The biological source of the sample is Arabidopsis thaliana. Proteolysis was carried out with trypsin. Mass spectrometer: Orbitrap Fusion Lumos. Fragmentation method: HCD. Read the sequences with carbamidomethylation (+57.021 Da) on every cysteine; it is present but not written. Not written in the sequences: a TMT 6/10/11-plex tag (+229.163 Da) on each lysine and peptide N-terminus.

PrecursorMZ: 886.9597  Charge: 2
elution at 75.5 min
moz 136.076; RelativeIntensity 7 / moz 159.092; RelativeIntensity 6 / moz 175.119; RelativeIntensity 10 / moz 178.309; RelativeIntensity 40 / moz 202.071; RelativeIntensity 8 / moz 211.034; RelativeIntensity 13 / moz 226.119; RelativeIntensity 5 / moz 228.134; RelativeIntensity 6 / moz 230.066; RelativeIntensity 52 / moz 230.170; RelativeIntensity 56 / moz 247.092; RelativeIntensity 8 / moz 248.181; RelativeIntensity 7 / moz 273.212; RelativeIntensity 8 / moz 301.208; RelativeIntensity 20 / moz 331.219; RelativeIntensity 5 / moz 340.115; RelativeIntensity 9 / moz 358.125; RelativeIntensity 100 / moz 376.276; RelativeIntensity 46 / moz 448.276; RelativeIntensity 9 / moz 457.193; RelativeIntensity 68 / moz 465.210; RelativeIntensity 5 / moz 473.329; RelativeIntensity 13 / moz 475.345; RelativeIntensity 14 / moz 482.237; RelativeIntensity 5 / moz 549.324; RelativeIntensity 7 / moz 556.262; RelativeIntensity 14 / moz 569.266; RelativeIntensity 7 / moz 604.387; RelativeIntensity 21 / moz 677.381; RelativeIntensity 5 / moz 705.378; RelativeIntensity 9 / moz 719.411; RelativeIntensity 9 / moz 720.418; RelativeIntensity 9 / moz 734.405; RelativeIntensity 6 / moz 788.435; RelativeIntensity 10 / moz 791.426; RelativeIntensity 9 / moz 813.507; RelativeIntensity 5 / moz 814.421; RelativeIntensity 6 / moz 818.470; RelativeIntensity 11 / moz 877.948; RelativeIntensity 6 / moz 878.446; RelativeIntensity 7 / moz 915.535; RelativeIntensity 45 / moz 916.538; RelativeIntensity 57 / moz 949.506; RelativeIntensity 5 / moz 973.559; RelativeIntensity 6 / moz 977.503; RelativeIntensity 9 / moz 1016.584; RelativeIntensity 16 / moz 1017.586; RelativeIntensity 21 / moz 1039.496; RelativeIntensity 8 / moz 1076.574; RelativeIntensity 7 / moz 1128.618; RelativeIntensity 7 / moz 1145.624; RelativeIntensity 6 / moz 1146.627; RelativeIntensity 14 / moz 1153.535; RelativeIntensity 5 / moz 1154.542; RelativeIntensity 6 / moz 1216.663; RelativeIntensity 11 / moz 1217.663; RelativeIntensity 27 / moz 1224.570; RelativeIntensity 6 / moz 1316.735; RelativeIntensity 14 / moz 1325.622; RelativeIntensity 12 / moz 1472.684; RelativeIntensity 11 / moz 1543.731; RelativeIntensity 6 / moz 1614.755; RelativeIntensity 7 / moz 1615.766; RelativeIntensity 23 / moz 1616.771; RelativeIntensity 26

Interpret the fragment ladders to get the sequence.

The neutral mass calculated from the precursor m/z 886.9597 and charge 2+ is 1771.905 Da.

The y series goes from the C-terminus, and its starting value is water plus a proton (19.018):
y1 175.119: +156.101 = R
y 482.237: +307.118 = a mass that would fit C(+57.02) + F
y 569.266: +87.029 = S
y 1039.496: +470.230 = unidentified residues
y 1153.535: +114.039 = N
y 1224.570: +71.035 = A
y 1325.622: +101.052 = T
y 1472.684: +147.062 = F
Whole peptide (MH+) minus the last y ion: 300.23 = A with the terminal +229.16

Reading from the N-terminal end, the b series starts at a proton (1.007):
b1 301.208: +300.201 = A with the terminal +229.16
b2 448.276: +147.068 = F
b3 549.324: +101.048 = T
b5 734.405: +185.081 = a mass that would fit A + N, or G + Q
b6 791.426: +57.021 = G
b7 977.503: +186.077 = W
b8 1076.574: +99.071 = V

From b 1076.574, y 569.266 and the neutral mass: 128.08 = Q

Partial sequence: AFTANGWVQS(307.118 Da)R.

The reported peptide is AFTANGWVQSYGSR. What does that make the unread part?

The gap of 307.118 is YGS, calculated 307.117.
Calculated mass 1771.884 Da; observed 1771.905 Da.

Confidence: very likely, 90%
Annotation:
175.119  y1
482.237  y4
569.266  y5
1039.496  y9
1153.535  y10
1224.570  y11
1325.622  y12
1472.684  y13
301.208  b1
448.276  b2
549.324  b3
734.405  b5
791.426  b6
977.503  b7
1076.574  b8
465.210  y4-NH3
273.212  a1
949.506  a7
877.948  precursor-H2O^2
136.076  imm. Y
159.092  imm. W
230.170  cleaved tag
878.446  precursor-H2O^2 M+1
1154.542  y10 M+1